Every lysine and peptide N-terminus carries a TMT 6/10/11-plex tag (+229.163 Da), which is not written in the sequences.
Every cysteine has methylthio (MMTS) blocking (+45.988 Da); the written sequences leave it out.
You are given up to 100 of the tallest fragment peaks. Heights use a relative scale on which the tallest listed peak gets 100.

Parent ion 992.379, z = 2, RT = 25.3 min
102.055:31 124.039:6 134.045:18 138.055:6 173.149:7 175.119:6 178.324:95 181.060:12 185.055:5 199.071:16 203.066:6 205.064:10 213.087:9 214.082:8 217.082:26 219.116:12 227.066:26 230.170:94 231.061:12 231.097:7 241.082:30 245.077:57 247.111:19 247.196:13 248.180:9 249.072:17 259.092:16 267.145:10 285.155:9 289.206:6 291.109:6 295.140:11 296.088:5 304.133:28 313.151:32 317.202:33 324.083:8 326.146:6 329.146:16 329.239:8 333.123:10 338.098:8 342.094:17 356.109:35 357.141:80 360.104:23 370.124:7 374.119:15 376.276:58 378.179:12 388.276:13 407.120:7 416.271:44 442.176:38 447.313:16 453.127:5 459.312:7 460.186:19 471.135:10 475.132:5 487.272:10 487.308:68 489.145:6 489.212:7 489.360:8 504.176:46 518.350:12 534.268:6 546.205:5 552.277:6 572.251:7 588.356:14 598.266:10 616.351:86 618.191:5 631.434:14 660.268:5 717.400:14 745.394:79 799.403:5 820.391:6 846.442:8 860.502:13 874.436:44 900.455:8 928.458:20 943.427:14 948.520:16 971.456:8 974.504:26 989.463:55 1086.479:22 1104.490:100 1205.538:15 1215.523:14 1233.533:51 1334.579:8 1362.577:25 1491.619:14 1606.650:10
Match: SVAEEEDDEEEDEDD
Confidence in the match: secure
Other possibilities: none
Modifications: only the fixed ones | Chemical formula: C74[13C]4H115N16[15N]O43 | Calculated monoisotopic mass: 1982.7439 Da | Cleavages seen: 14 of 14 | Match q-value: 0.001 | Taxon: Mus musculus | Residues whose order the peaks leave open: none
Explained peaks: 134.045 [y1]; 249.072 [y2]; 317.202 [b1]; 416.271 [b2]; 487.308 [b3]; 616.351 [b4]; 745.394 [b5]; 874.436 [b6]; 989.463 [b7]; 1104.490 [b8]; 1233.533 [b9]; 1362.577 [b10]; 1491.619 [b11]; 1606.650 [b12]; 231.061 [y2-H2O]; 360.104 [y3-H2O]; 475.132 [y4-H2O]; 971.456 [b7-H2O]; 1086.479 [b8-H2O]; 1215.523 [b9-H2O]; 289.206 [a1]; 388.276 [a2]; 459.312 [a3]; 588.356 [a4]; 717.400 [a5]; 846.442 [a6]; 1205.538 [a9]; 1334.579 [a10]; 356.109 [int EED-H2O]; 374.119 [int EED]; 489.145 [int EEDD]; 102.055 [imm. E]; 230.170 [whole tag]

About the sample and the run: Derived from Mus musculus. Sample details: strain: C57BL/6J; material: quadriceps muscle; extract: TiO2 phosphopeptide enrichment (acetyl-lysine flow-through); sex: female; mixed groups: young, aged, aged + Corylin, pooled reference. Proteolytic enzyme: trypsin. Recorded on Orbitrap Fusion Lumos.